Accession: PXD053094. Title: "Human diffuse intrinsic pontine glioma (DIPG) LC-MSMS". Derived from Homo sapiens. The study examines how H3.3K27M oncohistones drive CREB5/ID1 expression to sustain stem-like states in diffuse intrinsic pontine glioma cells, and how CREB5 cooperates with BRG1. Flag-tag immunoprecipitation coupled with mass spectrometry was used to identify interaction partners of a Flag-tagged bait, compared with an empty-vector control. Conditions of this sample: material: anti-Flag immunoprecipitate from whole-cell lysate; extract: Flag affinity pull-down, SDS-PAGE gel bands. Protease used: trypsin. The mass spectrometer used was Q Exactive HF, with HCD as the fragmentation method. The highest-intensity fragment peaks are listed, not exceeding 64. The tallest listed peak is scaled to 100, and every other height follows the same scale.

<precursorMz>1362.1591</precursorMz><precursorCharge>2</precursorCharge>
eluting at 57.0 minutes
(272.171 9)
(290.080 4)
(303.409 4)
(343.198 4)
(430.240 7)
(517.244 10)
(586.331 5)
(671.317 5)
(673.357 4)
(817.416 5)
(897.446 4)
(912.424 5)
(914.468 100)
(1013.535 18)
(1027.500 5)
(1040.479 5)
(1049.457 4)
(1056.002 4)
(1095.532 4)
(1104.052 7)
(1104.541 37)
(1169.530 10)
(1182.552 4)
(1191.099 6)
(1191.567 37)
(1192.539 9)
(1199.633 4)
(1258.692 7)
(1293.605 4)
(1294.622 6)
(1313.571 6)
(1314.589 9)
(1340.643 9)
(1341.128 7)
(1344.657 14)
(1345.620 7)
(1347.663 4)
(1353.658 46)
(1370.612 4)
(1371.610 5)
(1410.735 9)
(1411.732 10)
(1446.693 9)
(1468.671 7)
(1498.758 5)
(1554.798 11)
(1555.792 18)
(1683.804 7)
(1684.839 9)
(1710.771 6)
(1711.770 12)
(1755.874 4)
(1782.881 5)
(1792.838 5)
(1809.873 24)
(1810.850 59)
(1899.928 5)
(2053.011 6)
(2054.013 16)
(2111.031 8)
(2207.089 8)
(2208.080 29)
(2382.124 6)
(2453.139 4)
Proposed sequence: KVDC[Propionamide]PGPGSGAEGSGPGSVVPGSSGVGTPR (good, 85%)
Modified residues: propionamide on C4 | Calculated monoisotopic mass: 2722.2981 Da | Error: +2.1 ppm | Matched intensity: 49% | Bonds covered: 16 of 29 | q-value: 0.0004 | Precursor neutral mass: 2722.304 Da | Order not shown by the fragments: K1-D3, P5-G6, P7-S9, G10-A11, G13-S14, P16-G17, S18-V19, G22-S23, G25-V26, G27-T28, P29-R30
Matched peaks:
| m/z | ion |
|---|---|
| 272.17 | y2 |
| 290.08 | DC[Propionamide] internal |
| 343.20 | b3 |
| 430.24 | y4 |
| 517.24 | b4 |
| 586.33 | y6 |
| 671.32 | b6 |
| 673.36 | y7 |
| 817.42 | y9 |
| 897.45 | y10-NH3 |
| 912.42 | b9 |
| 914.47 | y10 |
| 1013.54 | y11 |
| 1040.48 | b11 |
| 1095.53 | y26-NH3^2+ |
| 1104.05 | y26^2+ |
| 1169.53 | b12 |
| 1182.55 | y27-NH3^2+ |
| 1199.63 | y13 |
| 1313.57 | b14 |
| 1353.66 | prec-NH3^2+ |
| 1370.61 | b15 |
| 1371.61 | b15 iso1 |
| 1410.74 | y16 |
| 1411.73 | y16 iso1 |
| 1554.80 | y18 |
| 1555.79 | y18 iso1 |
| 1683.80 | y19 |
| 1710.77 | b19 |
| 1792.84 | b20-NH3 |
| 2053.01 | y24 |
| 2207.09 | y26 |